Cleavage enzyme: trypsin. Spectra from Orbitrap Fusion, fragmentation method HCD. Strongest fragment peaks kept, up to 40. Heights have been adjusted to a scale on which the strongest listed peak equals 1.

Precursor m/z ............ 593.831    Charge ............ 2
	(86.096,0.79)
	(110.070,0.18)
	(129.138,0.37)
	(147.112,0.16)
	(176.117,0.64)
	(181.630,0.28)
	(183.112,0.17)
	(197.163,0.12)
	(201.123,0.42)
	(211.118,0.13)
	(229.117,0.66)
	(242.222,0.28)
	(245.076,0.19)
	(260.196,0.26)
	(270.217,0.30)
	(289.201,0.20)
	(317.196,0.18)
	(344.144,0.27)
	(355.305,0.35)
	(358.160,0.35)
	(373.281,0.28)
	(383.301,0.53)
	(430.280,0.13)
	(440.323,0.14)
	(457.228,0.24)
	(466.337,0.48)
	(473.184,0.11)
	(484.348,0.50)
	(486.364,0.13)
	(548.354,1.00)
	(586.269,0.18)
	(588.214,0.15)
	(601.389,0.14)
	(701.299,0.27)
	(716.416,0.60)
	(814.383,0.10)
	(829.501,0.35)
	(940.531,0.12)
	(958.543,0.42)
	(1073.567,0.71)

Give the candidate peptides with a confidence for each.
{"IDEIDDIILK": "99%"}

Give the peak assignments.
147.112 → y1
260.196 → y2
373.281 → y3
486.364 → y4
601.389 → y5
716.416 → y6
829.501 → y7
958.543 → y8
1073.567 → y9
229.117 → b2
358.160 → b3
586.269 → b5
701.299 → b6
814.383 → b7
940.531 → y8-H2O
201.123 → a2
245.076 → internal DE
344.144 → internal IDD
457.228 → internal IDDI
473.184 → internal DEID
86.096 → immonium L/I

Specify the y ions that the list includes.
y1, y2, y3, y4, y5, y6, y7, y8 and y9.